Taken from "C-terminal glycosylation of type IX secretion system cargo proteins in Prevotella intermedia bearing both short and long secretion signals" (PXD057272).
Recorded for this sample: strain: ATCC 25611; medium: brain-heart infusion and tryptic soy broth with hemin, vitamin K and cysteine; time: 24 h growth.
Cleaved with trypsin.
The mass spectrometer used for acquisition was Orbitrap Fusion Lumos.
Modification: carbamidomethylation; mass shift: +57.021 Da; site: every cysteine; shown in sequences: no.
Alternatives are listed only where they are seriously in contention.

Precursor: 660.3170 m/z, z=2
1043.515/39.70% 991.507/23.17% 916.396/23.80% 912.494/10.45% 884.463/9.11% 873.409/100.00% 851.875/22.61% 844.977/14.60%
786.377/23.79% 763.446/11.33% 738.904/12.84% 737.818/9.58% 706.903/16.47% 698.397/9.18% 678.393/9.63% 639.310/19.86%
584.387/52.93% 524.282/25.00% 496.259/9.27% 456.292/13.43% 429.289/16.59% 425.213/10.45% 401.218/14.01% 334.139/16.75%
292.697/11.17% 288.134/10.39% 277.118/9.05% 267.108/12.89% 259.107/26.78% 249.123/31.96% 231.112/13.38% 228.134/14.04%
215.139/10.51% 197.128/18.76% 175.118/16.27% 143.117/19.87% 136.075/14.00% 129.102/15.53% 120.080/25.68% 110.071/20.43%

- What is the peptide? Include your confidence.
  - EFGISFDVYSR | firm

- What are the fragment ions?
  - 120.080: imm. F
- 136.075: imm. Y
- 175.118: y1
- 249.123: a2
- 259.107: b2-H2O
- 277.118: b2
- 334.139: b3
- 425.213: y3
- 524.282: y4
- 639.310: y5
- 786.377: y6
- 873.409: y7
- 1043.515: y9

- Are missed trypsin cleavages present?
  Zero missed sites.

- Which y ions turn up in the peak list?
  y1, y3, y4, y5, y6, y7 and y9.

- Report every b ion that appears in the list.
  b2 and b3.